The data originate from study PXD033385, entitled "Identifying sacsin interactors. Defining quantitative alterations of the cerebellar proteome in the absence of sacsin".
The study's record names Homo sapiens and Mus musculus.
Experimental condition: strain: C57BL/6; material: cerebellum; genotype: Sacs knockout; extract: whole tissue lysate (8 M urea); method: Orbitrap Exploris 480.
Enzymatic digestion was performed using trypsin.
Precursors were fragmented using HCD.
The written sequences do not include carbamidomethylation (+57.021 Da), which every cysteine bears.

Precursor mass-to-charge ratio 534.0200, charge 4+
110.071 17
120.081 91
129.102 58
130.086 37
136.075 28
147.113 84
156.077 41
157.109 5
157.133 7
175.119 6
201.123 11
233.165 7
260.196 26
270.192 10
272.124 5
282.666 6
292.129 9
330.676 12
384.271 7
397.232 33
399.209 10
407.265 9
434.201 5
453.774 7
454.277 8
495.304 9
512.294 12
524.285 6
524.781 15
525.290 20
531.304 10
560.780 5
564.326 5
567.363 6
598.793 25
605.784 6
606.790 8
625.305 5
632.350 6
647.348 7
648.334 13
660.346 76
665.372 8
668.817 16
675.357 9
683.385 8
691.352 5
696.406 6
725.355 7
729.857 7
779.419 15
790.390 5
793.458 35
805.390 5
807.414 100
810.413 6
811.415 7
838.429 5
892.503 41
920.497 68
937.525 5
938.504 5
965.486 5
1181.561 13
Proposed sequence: AGVSVPHDSPHQVFNVTWR
Match probability: 90%
Modified residues: none
Molecular formula: C96H141N29O27
Theoretical neutral mass: 2132.0552 Da
Precursor error: -2.0 ppm
Explained intensity: 13%
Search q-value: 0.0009
Measured neutral mass: 2132.051 Da
Order not fixed by the main ion series: A1-Q12, V13-F14, N15-W18
Assignments: {"y1": 175.119, "y5": 675.357, "b12++": 606.790, "b14++": 729.857, "y1-H2O": 157.109, "y6-NH3": 805.390, "Imm-H": 110.071, "Imm-F": 120.081}
Likely co-fragmented peptide: RVFQEFIK/2 at m/z 533.80, with y1 147.113, y2 260.196, y3 407.265, b4 531.304, b5 660.346, b6 807.414, b7 920.497